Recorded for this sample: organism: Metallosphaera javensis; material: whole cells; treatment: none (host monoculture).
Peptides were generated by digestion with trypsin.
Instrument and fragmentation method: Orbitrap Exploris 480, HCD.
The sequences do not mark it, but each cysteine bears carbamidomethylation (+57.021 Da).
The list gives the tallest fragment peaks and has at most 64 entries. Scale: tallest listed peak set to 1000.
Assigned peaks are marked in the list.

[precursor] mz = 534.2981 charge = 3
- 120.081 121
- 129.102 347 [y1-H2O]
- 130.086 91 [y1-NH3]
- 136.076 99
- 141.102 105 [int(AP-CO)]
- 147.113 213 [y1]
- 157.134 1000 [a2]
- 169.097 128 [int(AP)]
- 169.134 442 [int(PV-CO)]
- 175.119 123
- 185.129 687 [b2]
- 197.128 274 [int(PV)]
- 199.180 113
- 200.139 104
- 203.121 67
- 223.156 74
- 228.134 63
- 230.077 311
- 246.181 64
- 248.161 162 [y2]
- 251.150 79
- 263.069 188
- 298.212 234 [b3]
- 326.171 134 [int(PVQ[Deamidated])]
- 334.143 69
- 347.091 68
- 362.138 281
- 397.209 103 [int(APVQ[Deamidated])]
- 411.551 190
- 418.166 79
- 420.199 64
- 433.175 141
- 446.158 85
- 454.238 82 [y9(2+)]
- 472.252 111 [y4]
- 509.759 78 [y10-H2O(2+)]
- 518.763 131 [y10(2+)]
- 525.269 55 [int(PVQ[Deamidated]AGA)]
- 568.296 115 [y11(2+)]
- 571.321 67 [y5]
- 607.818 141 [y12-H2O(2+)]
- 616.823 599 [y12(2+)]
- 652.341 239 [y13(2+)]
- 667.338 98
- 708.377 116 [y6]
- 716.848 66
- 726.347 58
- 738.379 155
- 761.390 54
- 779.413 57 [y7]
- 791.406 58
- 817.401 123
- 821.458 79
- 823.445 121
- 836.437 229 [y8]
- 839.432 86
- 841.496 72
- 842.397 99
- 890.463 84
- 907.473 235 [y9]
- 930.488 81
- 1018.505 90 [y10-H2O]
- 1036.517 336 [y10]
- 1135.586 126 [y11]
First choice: ALIAPVQ[Deamidated]AGAHVSHTK (confident)
Modifications: deamidation on Q7 | Formula: C71H117N21O21 | Calculated monoisotopic mass: 1599.8733 Da | Mass error: -0.5 ppm | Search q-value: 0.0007 | Precursor neutral mass: 1599.872 Da